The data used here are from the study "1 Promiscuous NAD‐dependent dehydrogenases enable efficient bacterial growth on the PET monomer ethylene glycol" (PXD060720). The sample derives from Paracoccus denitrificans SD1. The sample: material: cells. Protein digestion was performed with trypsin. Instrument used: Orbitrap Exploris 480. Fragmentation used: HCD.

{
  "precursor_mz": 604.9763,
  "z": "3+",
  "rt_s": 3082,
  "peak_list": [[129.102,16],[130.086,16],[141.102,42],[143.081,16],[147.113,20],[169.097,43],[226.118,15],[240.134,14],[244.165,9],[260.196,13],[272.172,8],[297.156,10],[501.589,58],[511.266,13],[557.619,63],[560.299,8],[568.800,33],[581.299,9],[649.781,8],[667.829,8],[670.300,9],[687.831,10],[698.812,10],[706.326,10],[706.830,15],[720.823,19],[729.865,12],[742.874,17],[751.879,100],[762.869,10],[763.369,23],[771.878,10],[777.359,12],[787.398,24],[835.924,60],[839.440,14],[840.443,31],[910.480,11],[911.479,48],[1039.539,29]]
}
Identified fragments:
m/z 147.113: y1
m/z 260.196: y2
m/z 667.829: y14^2
m/z 751.879: y16^2
m/z 787.398: y17^2
m/z 835.924: y18^2
m/z 557.619: y18^3
m/z 581.299: y19^3
m/z 143.081: b2
m/z 240.134: b3
m/z 129.102: y1-18
m/z 130.086: y1-17
m/z 742.874: y16-18^2
m/z 226.118: int. PAG
m/z 297.156: int. APAG
Rank 1: AAPAPAAAAPAGPSAETILK plus a calcium ion in place of two protons (+37.947 Da), site not determined 0.40; or another sequence or form 0.60
Observed mass: 1811.907 Da